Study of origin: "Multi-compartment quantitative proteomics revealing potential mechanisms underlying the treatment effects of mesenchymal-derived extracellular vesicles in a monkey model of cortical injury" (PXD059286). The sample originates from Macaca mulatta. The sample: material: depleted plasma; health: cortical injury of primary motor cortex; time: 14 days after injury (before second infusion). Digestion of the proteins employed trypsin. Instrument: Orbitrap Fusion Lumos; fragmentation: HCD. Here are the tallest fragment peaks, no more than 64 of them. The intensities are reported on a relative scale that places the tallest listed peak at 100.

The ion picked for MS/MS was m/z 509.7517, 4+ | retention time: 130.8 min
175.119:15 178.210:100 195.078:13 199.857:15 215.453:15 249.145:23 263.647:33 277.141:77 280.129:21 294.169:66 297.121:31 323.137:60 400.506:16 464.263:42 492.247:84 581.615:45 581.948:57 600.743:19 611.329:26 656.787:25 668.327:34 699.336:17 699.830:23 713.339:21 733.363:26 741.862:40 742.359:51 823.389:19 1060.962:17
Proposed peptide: RHPYFYAPELLFFAAR plus a calcium ion in place of two protons (+37.947 Da), site not determined, probability 90%
Neutral mass: 2034.978 Da
Peaks accounted for:
- 175.12: y1
- 464.26: y4
- 611.33: y5
- 668.33: y11^2
- 741.86: y12^2
- 823.39: y13^2
- 294.17: b2
- 400.51: b9^3
- 713.34: b11^2
- 277.14: b2-NH3
- 742.36: y12^2+i